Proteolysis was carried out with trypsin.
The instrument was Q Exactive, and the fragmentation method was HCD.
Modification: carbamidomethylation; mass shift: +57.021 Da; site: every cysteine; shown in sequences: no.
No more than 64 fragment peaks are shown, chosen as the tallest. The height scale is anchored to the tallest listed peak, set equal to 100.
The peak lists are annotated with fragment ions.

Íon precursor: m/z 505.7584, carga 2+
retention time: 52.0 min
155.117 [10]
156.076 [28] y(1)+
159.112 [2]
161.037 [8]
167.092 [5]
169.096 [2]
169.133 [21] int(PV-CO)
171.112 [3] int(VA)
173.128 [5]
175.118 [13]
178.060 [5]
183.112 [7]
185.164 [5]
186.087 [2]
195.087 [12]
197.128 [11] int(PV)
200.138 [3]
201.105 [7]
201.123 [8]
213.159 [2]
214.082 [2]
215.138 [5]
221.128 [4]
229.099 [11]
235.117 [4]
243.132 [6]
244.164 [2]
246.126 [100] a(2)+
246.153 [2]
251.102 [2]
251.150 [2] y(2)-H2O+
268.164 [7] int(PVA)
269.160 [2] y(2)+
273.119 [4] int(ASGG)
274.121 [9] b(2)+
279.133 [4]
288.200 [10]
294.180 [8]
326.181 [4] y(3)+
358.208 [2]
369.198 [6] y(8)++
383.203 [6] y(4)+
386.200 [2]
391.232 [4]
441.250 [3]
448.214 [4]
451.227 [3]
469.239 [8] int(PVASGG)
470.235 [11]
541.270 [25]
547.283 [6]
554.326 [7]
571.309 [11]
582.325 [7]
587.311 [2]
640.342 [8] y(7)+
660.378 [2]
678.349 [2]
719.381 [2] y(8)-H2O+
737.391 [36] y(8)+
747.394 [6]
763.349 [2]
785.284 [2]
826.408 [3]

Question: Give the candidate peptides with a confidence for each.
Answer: CLPVASGGIH
P(correct): 99%
Alternatives: n/a

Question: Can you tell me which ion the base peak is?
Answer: The signal at m/z 246.126 corresponds to a(2)+, namely the first 2 residues (CL), charge 1+, minus CO.

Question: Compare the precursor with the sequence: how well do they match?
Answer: Taking 505.7580 as the calculated m/z, the error equals +0.7 ppm.

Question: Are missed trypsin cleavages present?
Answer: Zero.